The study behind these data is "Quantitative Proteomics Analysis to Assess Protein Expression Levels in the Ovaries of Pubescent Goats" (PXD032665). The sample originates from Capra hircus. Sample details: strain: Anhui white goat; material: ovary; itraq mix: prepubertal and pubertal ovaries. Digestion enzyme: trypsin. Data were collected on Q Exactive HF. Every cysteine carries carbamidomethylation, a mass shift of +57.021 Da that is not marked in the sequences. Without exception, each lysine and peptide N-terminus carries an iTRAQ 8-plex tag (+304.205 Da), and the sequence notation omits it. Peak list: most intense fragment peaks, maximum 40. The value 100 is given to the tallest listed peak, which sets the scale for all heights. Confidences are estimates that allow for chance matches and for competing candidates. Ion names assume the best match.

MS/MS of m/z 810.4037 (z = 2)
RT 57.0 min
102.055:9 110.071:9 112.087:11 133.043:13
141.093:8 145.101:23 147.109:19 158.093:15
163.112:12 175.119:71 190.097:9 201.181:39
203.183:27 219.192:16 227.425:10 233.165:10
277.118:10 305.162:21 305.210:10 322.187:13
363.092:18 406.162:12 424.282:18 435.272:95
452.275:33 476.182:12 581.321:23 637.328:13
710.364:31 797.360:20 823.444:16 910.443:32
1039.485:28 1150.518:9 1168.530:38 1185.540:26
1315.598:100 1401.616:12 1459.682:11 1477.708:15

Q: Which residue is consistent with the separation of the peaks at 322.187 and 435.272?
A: The gap is 113.085, which matches leucine or isoleucine (L/I), residue mass 113.084.

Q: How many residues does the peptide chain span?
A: Length: 10 residues.

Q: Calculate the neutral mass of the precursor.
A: The m/z less the proton mass (1.00728), all multiplied by 2, is 1618.793 Da.

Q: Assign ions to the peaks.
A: imm. E 102.055 | imm. R-NH3 112.087 | imm. C(cam) 133.043 | y1-NH3 158.093 | y1 175.119 | y2-NH3 305.162 | cleaved tag 305.210 | y2 322.187 | a1 424.282 | y3 435.272 | b1 452.275 | int(LCSD) 476.182 | b2 581.321 | y5 637.328 | b3 710.364 | y6 797.360 | b4 823.444 | y7 910.443 | y8 1039.485 | y9-H2O 1150.518 | y9 1168.530 | b7 1185.540

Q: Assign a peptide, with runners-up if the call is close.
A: FEELCSDLFR (confidence 99%)

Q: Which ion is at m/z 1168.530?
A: The ion observed at m/z 1168.530 is y9. It represents the last 9 residues (EELCSDLFR), charge 1+.

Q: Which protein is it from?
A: Heat shock 70 kDa protein 6 (HSPA6, A0A8C2S128), residues 304 to 313; it is shared, with other genes numbering 3.

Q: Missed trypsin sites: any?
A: No missed cleavages.